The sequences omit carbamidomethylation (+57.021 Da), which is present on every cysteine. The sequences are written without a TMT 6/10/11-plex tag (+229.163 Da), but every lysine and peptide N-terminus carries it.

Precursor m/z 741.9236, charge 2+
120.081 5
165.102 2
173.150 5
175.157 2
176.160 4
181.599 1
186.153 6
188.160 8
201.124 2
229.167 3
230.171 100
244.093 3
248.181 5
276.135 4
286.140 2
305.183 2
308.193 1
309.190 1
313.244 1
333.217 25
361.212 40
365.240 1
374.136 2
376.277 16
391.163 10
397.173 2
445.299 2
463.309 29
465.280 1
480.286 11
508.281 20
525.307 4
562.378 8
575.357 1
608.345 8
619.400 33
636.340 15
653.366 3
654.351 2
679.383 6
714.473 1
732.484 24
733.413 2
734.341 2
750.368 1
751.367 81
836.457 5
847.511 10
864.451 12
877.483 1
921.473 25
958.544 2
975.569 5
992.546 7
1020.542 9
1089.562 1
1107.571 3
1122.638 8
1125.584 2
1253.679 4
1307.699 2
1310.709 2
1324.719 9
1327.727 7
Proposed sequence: MFQDIGVSK, probability 0.99
Modifications: only the fixed ones
Chemical formula: C61[13C]8H113N13[15N]2O18S
Calculated monoisotopic mass: 1481.8318 Da
Precursor mass error: +0.6 ppm
Intensity explained: 85%
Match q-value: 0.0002
Protein: Cullin-1 (Cul1, A0A8I5Y0H0)
Position in protein: 507-515
Precursor neutral mass: 1481.833 Da
Labelled peaks:
immonium F: 120.081
cleaved tag: 230.171
QD internal: 244.093
FQ internal: 276.135
DIG internal: 286.140
a1: 333.217
b1: 361.212
y1: 376.277
FQD internal: 391.163
y2-H2O: 445.299
y2: 463.309
a2: 480.286
b2: 508.281
y3: 562.378
a3: 608.345
y4: 619.400
b3: 636.340
y5-H2O: 714.473
y5: 732.484
parent-NH3++: 733.413
b4-NH3: 734.341
b4: 751.367
a5: 836.457
y6: 847.511
b5: 864.451
b6: 921.473
y7-NH3: 958.544
y7: 975.569
a7: 992.546
b7: 1020.542
b8-H2O: 1089.562
b8: 1107.571
y8: 1122.638

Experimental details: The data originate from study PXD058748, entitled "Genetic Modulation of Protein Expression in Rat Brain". Taxonomy: Rattus norvegicus. Sample details: material: whole brain. Digestion enzyme: trypsin. Instrument: Orbitrap Fusion, HCD.